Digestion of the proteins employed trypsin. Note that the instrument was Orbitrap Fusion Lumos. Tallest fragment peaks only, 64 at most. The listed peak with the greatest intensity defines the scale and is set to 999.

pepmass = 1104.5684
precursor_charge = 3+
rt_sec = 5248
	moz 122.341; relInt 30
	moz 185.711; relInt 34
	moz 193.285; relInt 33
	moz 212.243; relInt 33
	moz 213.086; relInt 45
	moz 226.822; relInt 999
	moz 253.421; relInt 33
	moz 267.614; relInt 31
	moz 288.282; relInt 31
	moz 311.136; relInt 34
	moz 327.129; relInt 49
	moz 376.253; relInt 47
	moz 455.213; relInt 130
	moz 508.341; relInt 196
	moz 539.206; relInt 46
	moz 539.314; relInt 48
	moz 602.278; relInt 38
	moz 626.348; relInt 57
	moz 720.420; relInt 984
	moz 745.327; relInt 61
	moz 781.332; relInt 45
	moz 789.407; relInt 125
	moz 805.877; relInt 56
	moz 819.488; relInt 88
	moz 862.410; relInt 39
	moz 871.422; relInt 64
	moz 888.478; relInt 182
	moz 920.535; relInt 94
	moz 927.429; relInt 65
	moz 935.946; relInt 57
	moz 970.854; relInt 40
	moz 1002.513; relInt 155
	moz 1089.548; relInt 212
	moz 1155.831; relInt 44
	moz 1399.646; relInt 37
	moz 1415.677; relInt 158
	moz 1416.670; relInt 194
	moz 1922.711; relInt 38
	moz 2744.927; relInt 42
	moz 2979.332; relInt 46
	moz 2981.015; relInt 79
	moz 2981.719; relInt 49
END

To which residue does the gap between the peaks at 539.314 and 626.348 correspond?
The difference is 87.034, which corresponds to serine (S), residue mass 87.032.

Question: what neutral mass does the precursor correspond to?
Neutral mass = 3 × (m/z − 1.00728) = 3310.683 Da.

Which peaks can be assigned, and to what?
508.34: y2
720.42: y4
819.49: y5
920.54: y6
376.25: b1
539.31: b2
626.35: b3
789.41: b4
888.48: b5
1002.51: b6
1089.55: b7
1415.68: b10
213.09: int. PD
327.13: int. PDN
455.21: int. PDLE
539.21: int. PDNPD
602.28: int. PDLEF
1416.67: b10 isotope

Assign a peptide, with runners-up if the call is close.
[TMTpro]-AYSYVNSPDNPDLEFYLVTVPDGK[TMTpro] (confidence 99%)

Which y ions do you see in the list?
y2, y4, y5 and y6.